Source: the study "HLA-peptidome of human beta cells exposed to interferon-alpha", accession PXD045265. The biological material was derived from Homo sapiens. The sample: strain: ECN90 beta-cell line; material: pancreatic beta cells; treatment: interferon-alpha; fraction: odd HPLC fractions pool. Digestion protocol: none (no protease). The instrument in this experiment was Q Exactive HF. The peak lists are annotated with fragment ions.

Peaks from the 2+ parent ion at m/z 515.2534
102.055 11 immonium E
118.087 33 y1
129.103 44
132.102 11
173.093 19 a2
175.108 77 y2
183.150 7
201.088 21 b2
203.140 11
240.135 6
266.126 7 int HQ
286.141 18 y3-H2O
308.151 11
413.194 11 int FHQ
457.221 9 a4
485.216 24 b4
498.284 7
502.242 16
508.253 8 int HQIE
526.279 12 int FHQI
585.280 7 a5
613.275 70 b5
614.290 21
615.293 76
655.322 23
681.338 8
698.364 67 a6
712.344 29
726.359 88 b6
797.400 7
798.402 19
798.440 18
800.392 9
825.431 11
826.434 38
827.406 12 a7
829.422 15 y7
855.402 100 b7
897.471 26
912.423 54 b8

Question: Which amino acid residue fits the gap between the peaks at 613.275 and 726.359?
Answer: Between the peaks lies a gap of 113.084, matching leucine or isoleucine (L/I), for which the residue mass is 113.084.

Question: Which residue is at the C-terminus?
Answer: V = valine.

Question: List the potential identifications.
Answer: AEFHQIEGV - 99%

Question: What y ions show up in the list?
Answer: y1, y2 and y7.

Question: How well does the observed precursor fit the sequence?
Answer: Error in ppm: -0.4 (calculated m/z 515.2536).